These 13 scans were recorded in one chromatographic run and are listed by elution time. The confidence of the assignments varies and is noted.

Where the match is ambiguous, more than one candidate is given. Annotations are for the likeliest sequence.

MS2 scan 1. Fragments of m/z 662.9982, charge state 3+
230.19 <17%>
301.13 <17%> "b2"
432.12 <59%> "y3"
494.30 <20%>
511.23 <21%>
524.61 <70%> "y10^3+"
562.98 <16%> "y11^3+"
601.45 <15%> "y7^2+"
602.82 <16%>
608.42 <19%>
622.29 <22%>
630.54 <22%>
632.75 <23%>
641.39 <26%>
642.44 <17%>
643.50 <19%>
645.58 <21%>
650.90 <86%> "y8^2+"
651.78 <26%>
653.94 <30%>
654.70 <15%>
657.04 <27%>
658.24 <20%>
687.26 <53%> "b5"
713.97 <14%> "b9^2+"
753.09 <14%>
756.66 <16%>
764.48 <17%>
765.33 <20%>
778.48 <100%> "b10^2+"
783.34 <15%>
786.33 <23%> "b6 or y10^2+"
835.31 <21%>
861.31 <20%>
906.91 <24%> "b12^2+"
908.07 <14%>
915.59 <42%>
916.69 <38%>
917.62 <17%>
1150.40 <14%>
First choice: YHDRDVWK(+229.16)PEPC(+57.02)R, probability 99%

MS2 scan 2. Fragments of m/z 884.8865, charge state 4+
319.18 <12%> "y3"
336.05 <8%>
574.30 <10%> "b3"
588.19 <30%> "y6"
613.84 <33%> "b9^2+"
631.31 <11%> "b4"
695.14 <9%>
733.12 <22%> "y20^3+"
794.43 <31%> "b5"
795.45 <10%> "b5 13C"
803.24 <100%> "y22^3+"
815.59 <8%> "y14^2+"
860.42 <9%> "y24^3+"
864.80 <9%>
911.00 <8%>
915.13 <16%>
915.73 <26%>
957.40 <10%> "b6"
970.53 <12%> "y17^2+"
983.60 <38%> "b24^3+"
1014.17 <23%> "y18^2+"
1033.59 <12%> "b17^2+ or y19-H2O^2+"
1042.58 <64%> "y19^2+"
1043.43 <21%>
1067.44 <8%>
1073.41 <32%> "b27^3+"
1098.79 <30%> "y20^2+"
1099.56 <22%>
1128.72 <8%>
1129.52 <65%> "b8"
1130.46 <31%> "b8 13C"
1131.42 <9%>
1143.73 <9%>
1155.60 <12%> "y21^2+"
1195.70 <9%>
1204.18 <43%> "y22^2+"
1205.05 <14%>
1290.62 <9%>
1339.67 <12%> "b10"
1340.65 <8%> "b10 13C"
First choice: (+229.16)-C(+57.02)LAGYYGDPIIGSGDHC(+57.02)RPC(+57.02)PC(+57.02)PDGPDSGR at M+1, probability 30% / none of these, probability 70%

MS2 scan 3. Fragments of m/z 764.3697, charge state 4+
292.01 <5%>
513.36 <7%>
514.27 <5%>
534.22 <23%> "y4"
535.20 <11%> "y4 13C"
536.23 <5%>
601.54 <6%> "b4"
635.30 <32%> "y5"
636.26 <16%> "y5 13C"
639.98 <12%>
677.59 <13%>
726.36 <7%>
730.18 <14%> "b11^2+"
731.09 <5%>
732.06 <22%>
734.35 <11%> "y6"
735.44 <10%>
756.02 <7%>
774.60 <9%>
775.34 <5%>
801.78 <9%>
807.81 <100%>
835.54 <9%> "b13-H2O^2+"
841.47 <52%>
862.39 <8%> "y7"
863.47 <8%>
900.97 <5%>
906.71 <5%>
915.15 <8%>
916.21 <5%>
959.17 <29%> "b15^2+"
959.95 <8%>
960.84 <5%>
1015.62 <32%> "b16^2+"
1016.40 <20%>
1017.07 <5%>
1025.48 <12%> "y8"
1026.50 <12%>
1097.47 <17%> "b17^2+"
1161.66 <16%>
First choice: (+229.16)-QATAHC(+57.02)PN(+0.98)SYVNNNDIYQVTPVYR, probability 25% / (+229.16)-QATAHC(+57.02)PNSYVNNN(+0.98)DIYQVTPVYR, probability 15% / (+229.16)-QATAHC(+57.02)PNSYVNN(+0.98)NDIYQVTPVYR, probability 15% / (+229.16)-QATAHC(+57.02)PNSYVN(+0.98)NNDIYQVTPVYR, probability 15% / none of these, probability 30%
The site of the modification is ambiguous.

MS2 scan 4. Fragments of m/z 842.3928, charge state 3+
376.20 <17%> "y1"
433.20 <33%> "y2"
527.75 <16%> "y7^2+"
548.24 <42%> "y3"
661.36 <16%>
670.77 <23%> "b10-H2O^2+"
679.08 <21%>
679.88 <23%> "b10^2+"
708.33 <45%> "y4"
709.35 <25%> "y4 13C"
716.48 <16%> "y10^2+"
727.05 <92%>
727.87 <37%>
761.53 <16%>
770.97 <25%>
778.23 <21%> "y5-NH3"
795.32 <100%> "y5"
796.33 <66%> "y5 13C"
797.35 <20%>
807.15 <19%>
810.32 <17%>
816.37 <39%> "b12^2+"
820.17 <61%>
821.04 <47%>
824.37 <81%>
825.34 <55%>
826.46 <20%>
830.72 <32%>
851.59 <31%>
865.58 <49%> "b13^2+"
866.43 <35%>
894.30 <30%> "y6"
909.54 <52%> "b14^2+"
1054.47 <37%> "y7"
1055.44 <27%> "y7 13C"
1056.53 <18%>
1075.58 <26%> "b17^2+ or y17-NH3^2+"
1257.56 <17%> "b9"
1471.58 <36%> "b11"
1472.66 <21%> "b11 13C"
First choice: (+229.16)-ESTN(+0.98)YPGDYTLC(+57.02)VSC(+57.02)DGK(+229.16), probability 45% / none of these, probability 55%

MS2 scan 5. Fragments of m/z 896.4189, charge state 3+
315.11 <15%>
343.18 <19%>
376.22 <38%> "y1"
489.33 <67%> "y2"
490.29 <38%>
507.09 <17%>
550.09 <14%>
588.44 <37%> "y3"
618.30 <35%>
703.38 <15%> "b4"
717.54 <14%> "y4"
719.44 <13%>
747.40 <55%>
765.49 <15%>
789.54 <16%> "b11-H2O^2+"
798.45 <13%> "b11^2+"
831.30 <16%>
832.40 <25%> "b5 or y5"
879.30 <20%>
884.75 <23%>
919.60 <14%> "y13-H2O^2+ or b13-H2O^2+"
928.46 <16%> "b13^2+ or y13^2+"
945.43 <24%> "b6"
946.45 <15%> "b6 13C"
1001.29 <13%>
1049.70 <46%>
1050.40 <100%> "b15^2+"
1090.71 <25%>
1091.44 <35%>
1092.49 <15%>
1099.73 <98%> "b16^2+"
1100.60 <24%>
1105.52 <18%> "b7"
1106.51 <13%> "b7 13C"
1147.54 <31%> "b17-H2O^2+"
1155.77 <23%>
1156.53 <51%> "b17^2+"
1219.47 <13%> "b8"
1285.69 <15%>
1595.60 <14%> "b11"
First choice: (+229.16)-GTWEELC(+57.02)NSC(+57.02)EMEN(+0.98)EVLK(+229.16), probability 55% / (+229.16)-GTWEELC(+57.02)N(+0.98)SC(+57.02)EMENEVLK(+229.16), probability 15% / (+229.16)-GTWEELC(+57.02)NSC(+57.02)EMENEVLK(+229.16) at M+1, probability 10% / none of these, probability 20%

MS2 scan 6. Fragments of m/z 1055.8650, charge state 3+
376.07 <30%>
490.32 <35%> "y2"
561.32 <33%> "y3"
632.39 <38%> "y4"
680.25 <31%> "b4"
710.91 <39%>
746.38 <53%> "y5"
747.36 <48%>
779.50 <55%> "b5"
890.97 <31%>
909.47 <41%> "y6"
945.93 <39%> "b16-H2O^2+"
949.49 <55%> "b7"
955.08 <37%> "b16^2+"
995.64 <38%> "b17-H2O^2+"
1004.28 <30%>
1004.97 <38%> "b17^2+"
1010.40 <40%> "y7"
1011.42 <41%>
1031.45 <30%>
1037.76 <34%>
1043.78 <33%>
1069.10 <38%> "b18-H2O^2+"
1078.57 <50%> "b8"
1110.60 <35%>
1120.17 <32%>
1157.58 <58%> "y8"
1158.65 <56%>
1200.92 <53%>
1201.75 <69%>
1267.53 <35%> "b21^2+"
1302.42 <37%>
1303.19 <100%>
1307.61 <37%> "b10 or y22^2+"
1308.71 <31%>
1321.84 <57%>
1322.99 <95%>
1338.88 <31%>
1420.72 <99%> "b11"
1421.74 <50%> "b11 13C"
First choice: (+229.16)-GTYEVGLEDNIGSNTEVFTYNAANK(+229.16) at M+1, probability 35% / (+229.16)-GTYEVGLEDNIGSN(+0.98)TEVFTYNAANK(+229.16), probability 30% / (+229.16)-GTYEVGLEDN(+0.98)IGSNTEVFTYNAANK(+229.16), probability 20% / none of these, probability 15%

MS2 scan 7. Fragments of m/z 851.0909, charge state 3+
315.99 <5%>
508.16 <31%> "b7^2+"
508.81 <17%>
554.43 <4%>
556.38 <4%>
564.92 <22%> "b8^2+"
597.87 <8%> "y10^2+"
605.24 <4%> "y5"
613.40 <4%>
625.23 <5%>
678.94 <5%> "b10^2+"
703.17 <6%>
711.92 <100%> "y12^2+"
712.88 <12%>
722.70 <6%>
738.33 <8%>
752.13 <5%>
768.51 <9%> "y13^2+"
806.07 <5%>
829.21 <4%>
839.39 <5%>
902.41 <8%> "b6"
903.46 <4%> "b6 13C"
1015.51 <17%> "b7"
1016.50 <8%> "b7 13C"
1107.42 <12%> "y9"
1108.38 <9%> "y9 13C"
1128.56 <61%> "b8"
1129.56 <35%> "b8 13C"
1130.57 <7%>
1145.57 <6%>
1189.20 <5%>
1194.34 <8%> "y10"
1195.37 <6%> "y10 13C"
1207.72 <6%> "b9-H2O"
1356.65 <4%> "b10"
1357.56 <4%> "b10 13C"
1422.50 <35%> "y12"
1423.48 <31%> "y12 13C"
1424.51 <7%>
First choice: (+229.16)-LQTTDNLLPMSPEEFDEVSR at M+1, probability 90%

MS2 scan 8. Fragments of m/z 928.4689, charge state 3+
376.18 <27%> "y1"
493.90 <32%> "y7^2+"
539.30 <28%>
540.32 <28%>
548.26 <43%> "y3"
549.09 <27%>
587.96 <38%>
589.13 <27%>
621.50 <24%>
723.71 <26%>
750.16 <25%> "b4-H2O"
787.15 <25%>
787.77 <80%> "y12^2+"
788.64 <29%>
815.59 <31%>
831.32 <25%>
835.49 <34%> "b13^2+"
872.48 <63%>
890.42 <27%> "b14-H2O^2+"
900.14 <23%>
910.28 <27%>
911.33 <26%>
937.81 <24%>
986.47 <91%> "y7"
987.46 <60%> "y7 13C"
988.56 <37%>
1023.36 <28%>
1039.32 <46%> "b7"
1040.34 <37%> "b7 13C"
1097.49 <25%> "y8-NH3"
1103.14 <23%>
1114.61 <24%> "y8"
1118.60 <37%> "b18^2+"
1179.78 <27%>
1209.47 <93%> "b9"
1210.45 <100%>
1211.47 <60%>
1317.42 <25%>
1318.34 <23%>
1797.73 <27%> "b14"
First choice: (+229.16)-EMYDDGVGLPFQ(+0.98)SQPDLIGDK(+229.16), probability 35% / none of these, probability 65%

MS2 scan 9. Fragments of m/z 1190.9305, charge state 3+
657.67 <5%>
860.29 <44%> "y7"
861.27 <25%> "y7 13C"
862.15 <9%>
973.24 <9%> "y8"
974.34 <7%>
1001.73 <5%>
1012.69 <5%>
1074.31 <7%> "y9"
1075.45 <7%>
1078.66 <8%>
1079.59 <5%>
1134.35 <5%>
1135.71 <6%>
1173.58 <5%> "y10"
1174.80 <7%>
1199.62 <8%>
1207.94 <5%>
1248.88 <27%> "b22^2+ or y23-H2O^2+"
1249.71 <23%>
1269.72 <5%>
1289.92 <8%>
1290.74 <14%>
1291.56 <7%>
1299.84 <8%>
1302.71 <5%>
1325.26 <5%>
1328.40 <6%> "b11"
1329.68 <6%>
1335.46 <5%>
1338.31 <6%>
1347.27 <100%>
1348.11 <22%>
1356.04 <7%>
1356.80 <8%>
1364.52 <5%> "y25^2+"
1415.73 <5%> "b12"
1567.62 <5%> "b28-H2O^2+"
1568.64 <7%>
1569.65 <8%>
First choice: (+229.16)-INSSPNVNTTASGVEDLNIIQVTIPDDDNER at M+1, probability 50% / (+229.16)-INSSPNVNTTASGVEDLNIIQ(+0.98)VTIPDDDNER, probability 15% / (+229.16)-IN(+0.98)SSPNVNTTASGVEDLNIIQVTIPDDDNER, probability 5% / (+229.16)-INSSPNVNTTASGVEDLN(+0.98)IIQVTIPDDDNER, probability 5% / none of these, probability 25%

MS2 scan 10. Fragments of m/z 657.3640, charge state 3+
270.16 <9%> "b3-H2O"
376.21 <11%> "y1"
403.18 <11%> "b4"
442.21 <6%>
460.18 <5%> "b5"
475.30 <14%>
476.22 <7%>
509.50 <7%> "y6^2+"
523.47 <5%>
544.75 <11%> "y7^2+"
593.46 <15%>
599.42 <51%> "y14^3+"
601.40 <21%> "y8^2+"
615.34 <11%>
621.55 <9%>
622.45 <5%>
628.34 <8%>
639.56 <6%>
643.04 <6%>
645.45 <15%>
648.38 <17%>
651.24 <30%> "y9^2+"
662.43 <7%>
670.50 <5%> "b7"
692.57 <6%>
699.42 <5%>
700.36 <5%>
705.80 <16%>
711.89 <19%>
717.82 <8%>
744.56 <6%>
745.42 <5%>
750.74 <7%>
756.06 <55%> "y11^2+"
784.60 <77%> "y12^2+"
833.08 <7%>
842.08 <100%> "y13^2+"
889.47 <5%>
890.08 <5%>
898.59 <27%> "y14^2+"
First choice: SSLDGPIVLAIEDFHK(+229.16), probability 99%

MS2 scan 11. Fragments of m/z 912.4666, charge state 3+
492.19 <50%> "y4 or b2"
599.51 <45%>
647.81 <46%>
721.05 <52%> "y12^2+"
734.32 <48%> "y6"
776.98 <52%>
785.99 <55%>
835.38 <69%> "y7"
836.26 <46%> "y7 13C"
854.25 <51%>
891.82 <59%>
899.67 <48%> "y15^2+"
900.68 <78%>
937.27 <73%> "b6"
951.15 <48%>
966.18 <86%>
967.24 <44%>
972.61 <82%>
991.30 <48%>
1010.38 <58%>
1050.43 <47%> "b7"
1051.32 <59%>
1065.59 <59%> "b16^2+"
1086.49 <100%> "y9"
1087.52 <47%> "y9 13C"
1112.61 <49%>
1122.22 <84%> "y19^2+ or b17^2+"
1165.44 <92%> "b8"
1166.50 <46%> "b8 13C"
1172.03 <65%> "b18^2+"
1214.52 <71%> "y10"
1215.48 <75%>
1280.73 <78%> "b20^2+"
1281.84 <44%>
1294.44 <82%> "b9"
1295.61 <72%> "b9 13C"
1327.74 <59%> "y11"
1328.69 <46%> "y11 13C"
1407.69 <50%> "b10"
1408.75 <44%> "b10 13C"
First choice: (+229.16)-DFTSEQIDEILQNHTEIVFAR at M+1, probability 85% / none of these, probability 15%

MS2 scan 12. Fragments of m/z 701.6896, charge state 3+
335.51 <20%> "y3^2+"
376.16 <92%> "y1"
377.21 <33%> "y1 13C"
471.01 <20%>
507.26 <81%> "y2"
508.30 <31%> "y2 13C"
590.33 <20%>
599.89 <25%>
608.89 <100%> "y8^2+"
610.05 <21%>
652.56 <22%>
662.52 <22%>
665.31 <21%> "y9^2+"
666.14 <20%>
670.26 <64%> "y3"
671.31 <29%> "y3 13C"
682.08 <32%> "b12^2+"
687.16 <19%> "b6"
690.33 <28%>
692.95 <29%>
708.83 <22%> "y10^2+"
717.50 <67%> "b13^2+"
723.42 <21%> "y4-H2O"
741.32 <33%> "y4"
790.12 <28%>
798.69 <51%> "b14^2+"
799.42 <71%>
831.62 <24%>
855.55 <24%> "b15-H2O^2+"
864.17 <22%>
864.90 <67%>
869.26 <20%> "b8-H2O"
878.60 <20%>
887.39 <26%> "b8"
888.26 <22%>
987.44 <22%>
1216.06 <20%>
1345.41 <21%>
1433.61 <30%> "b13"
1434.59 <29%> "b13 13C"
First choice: LEDLSESIVNDFAYMK(+229.16), probability 99%

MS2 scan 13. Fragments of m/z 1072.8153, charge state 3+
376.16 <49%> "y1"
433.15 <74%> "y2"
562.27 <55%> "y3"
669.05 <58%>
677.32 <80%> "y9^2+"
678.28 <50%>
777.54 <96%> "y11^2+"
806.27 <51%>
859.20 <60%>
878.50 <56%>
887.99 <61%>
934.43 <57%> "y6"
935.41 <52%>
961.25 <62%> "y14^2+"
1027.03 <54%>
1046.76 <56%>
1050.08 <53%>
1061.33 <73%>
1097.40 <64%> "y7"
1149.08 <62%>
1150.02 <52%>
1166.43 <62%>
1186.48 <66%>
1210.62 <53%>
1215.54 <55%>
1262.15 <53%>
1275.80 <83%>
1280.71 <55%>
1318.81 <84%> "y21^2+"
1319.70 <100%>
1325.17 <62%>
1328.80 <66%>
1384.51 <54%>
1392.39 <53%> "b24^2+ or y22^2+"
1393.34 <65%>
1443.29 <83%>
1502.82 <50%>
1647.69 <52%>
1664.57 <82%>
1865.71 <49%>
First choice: NSMTFSGPVEDMFGYTVQQYENEEGK(+229.16), probability 99%

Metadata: The biological material was derived from Homo sapiens. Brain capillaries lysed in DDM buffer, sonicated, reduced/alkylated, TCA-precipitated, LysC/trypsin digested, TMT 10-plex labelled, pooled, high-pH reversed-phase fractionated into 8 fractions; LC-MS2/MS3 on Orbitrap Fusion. The proteins underwent trypsin digestion. Recorded with CID fragmentation (instrument: Orbitrap Fusion). Fragment tolerance: 0.5 m/z.